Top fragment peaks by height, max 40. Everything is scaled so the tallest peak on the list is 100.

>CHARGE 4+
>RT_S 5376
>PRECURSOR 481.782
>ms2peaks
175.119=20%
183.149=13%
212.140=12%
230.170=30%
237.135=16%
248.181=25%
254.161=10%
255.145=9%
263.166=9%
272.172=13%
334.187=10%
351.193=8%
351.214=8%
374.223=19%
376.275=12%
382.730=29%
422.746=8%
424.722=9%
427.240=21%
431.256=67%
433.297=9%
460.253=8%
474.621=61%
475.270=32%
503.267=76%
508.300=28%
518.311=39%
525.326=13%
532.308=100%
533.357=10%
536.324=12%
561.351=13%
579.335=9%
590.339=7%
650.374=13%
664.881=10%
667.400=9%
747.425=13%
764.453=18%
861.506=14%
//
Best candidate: [TMT6plex]-SGEPPRPLPPAAPRPR
Assignment confidence: very high
Mods: a TMT 6/10/11-plex tag on the N-terminus
Elemental formula: C83[13C]4H143N26[15N]O22
Intensity explained: 80%
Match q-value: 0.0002
Protein match: Latent-transforming growth factor beta-binding protein 2 (LTBP2, Q14767)
Position in protein: 533-548
Protein's organism: Homo sapiens
Neutral mass: 1923.099 Da
Interpreted peaks: 532.308: b8^2 | 503.267: b3 | 431.256: y8^2 | 474.621: y13^3 | 475.270: a3 | 230.170: tag ion | 382.730: y7^2 | 508.300: y4-17 | 427.240: b6^2 | 175.119: y1 | 374.223: b2 | 764.453: y7 | 861.506: y8 | 650.374: y6-17 | 525.326: y4 | 272.172: y2 | 747.425: y7-17 | 561.351: int. PPRPL | 536.324: y10^2 | 664.881: b11^2 | 254.161: y2-18 | 263.166: y4^2 | 255.145: y2-17 | 667.400: y6 | 579.335: y5-17 | 422.746: y8-17^2 | 351.214: int. PPR | 590.339: int. PPAAPR

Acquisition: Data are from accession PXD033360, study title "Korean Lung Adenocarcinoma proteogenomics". The material is from Homo sapiens. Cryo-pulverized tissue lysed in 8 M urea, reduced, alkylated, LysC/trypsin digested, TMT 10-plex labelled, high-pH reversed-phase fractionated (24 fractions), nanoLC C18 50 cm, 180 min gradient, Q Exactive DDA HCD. Experimental condition: material: lung tissue; clinical group: never-smoker lung adenocarcinoma without EGFR or ALK alteration; extract: tryptic peptides, high-pH reversed-phase fraction, global proteome; fraction: 10. Protein cleavage by trypsin. Fragmentation by HCD; spectra measured on Q Exactive.